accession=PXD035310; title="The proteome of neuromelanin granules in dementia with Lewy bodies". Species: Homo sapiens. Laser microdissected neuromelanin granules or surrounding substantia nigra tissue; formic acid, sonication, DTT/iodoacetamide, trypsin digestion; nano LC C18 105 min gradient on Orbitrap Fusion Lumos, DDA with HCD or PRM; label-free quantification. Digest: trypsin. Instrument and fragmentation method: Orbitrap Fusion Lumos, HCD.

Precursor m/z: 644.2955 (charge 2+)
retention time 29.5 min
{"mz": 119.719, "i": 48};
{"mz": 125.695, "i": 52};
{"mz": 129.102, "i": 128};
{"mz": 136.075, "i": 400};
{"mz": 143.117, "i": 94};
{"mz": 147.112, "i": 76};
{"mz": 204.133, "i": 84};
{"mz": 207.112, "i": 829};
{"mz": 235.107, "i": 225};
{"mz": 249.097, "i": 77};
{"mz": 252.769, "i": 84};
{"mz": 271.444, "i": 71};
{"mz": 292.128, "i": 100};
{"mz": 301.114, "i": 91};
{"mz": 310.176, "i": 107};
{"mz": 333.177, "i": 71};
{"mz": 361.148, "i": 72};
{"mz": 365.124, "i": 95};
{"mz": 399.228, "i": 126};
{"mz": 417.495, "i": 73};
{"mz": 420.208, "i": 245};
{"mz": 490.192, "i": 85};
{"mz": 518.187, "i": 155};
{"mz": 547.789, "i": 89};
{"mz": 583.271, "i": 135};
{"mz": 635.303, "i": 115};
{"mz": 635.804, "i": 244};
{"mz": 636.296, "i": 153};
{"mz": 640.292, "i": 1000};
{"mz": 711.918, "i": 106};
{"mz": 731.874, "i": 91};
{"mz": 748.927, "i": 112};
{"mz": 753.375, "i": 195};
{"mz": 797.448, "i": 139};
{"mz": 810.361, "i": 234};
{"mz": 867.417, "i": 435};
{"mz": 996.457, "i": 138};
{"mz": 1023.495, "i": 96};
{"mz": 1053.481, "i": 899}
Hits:
- AYGENIGYSE(cam)K (fair, 75%)
- another sequence or form (speculative, 25%)
Ions assigned: 640.292 y5, 1053.481 y9, 207.112 a2, 867.417 y7, 136.075 imm(Y), 420.208 y3, 235.107 b2, 753.375 y6, 518.187 b5-NH3, 996.457 y8, 583.271 y4, 129.102 y1-H2O, 292.128 b3, 301.114 internal-GEN, 147.112 y1, 333.177 y2